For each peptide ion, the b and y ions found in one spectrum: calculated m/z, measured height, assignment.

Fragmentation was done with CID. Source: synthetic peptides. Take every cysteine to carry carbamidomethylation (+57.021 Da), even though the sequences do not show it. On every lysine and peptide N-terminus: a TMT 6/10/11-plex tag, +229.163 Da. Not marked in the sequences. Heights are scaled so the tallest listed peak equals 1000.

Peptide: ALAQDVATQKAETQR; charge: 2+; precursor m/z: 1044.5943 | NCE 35
301.207 <50> b1
404.225 <100> y3
414.291 <180> b2
485.328 <170> b3
533.268 <40> y4
595.838 <10> y8 2+
604.305 <110> y5
613.387 <160> b4
631.357 <40> y9 2+
680.891 <380> y10 2+
728.414 <1000> b5
738.404 <40> y11 2+
742.945 <30> b10 2+
778.464 <50> b11 2+
802.434 <40> y12 2+
827.482 <200> b6
837.952 <70> y13 2+
842.985 <70> b12 2+
893.509 <30> b13 2+
894.494 <120> y14 2+
898.520 <210> b7
957.538 <260> b14 2+
961.563 <160> y6
999.567 <70> b8
1089.621 <100> y7
1127.626 <50> b9
1190.669 <190> y8
1261.706 <290> y9
1360.775 <850> y10
1475.802 <190> y11
1484.884 <80> b10
1555.921 <60> b11
1603.860 <130> y12
1674.897 <180> y13
1684.963 <170> b12
1786.011 <20> b13
1787.981 <90> y14
1914.070 <110> b14

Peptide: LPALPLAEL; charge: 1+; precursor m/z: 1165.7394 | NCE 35
343.254 <60> b1
440.307 <50> b2
511.344 <270> b3
542.318 <80> y5
624.428 <320> b4
655.403 <130> y6
721.481 <110> b5
823.492 <500> y8
834.565 <130> b6
905.602 <160> b7
1034.645 <1000> b8

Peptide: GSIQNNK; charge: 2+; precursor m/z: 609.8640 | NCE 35
287.192 <308> b1
366.714 <77> y4 2+
374.224 <615> b2
376.276 <789> y1
423.256 <135> y5 2+
466.772 <135> y6 2+
487.308 <750> b3
490.319 <1000> y2
604.362 <481> y3
615.366 <365> b4
729.409 <596> b5
732.420 <827> y4
843.452 <442> b6
845.504 <615> y5
932.536 <404> y6

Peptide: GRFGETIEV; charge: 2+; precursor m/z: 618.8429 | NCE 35
388.716 <141> b5 2+
439.240 <115> b6 2+
443.293 <13> b2
461.261 <13> y4
475.751 <13> y8 2+
495.782 <192> b7 2+
560.303 <1000> b8 2+
590.303 <13> y5
776.425 <26> b5
877.473 <13> b6
990.557 <64> b7

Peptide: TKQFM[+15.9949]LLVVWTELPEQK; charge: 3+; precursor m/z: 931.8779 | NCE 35
317.192 <133> y3 2+
344.742 <40> b2 2+
365.718 <27> y4 2+
376.276 <67> y1
504.334 <40> y2
555.823 <40> b5 2+
612.365 <67> b6 2+
630.345 <360> y8 2+
633.377 <27> y3
668.907 <147> b7 2+
688.476 <13> b2
718.441 <347> b8 2+
729.414 <1000> y10 2+
730.430 <880> y4
767.975 <453> b9 2+
785.956 <53> y11 2+
816.534 <27> b3
842.498 <93> y12 2+
843.514 <147> y5
861.015 <200> b10 2+
911.539 <253> b11 2+
963.603 <27> b4
972.556 <133> y6
976.060 <533> b12 2+
1032.602 <907> b13 2+
1073.604 <120> y7
1145.650 <53> b15 2+
1209.679 <40> b16 2+
1259.683 <107> y8
1336.806 <13> b7
1358.752 <67> y9
1457.820 <13> y10
1534.943 <40> b9

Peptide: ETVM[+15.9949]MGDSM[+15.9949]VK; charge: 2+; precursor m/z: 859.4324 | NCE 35
359.213 <143> b1
376.276 <286> y1
460.260 <143> b2
475.344 <71> y2
559.329 <214> b3
706.364 <143> b4
709.412 <1000> y4
837.405 <214> b5
881.460 <143> y6
1009.453 <857> b7
1012.500 <143> y7
1096.485 <71> b8
1159.536 <143> y8
1342.589 <143> b10
1359.652 <71> y10

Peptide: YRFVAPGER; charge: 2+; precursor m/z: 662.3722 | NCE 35
304.162 <20> y2
361.183 <10> y3
388.208 <10> y7 2+
393.234 <50> b1
398.239 <90> b4 2+
433.758 <40> b5 2+
458.236 <230> y4
466.259 <40> y8 2+
482.284 <30> b6 2+
510.795 <70> b7 2+
529.273 <120> y5
549.335 <150> b2
575.316 <400> b8 2+
628.341 <130> y6
696.403 <40> b3
775.410 <320> y7
795.471 <100> b4
866.509 <360> b5
931.511 <20> y8
963.561 <20> b6
1020.583 <60> b7
1149.625 <1000> b8

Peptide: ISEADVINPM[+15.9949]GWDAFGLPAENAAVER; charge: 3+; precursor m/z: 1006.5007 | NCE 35
343.254 <20> b1
403.230 <30> y3
474.267 <20> y4
478.743 <50> y9 2+
535.285 <10> y10 2+
545.304 <20> y5
559.329 <20> b3
630.366 <20> b4
637.330 <50> y12 2+
659.347 <50> y6
730.362 <30> y14 2+
745.393 <40> b5
788.390 <70> y7
823.402 <20> y15 2+
844.461 <110> b6
851.913 <30> y16 2+
859.427 <130> y8
925.431 <10> y17 2+
956.480 <1000> y9
957.545 <820> b7
973.957 <300> y18 2+
1030.978 <100> y19 2+
1069.564 <70> y10
1071.588 <370> b8
1087.520 <20> y20 2+
1126.585 <220> y11
1137.055 <10> y21 2+
1168.641 <20> b9
1194.568 <30> y22 2+
1230.087 <10> y23 2+
1273.654 <90> y12
1294.608 <20> y24 2+
1315.677 <20> b10
1338.124 <20> y25 2+
1344.691 <30> y13
1372.698 <30> b11
1459.718 <40> y14
1558.777 <40> b12
1673.804 <20> b13
1744.841 <20> b14
1948.931 <10> b16

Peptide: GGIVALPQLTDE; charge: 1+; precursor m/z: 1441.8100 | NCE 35
457.297 <140> b3
556.366 <320> b4
627.403 <660> b5
702.330 <90> y6
740.487 <1000> b6
815.415 <40> y7
965.598 <120> b8
1078.682 <130> b9
1179.730 <70> b10
1294.757 <320> b11

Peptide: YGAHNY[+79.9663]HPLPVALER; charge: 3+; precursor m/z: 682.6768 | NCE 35
304.162 <20> y2
329.679 <40> b4 2+
342.706 <50> y6 2+
386.701 <110> b5 2+
393.234 <30> b1
399.248 <20> y7 2+
417.246 <30> y3
447.774 <40> y8 2+
450.255 <50> b2
488.283 <90> y4
508.215 <470> b6 2+
516.303 <70> y9 2+
521.292 <90> b3
576.745 <450> b7 2+
587.351 <60> y5
625.271 <270> b8 2+
637.818 <160> y10 2+
658.351 <280> b4
684.404 <40> y6
694.840 <30> y11 2+
730.340 <30> b10 2+
763.369 <80> y12 2+
772.394 <100> b5
779.874 <100> b11 2+
797.488 <90> y7
798.888 <40> y13 2+
815.392 <90> b12 2+
827.398 <90> y14 2+
871.935 <30> b13 2+
894.541 <1000> y8
936.456 <250> b14 2+
1015.424 <160> b6
1031.600 <60> y9
1152.483 <90> b7
1362.619 <10> b9

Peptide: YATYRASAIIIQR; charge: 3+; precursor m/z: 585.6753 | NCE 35
175.119 <60> y1
303.178 <40> y2
393.234 <40> b1
400.753 <20> y7 2+
416.262 <130> y3
442.745 <210> b5 2+
464.271 <50> b2
478.264 <40> b6 2+
514.322 <60> y9 2+
521.780 <100> b7 2+
529.346 <150> y4
557.298 <100> b8 2+
565.318 <230> b3
595.854 <20> y10 2+
613.840 <320> b9 2+
642.430 <240> y5
646.378 <30> y11 2+
670.382 <740> b10 2+
681.896 <130> y12 2+
713.467 <100> y6
726.924 <380> b11 2+
728.382 <200> b4
790.954 <430> b12 2+
800.499 <1000> y7
871.536 <150> y8
1226.673 <10> b9
1339.757 <10> b10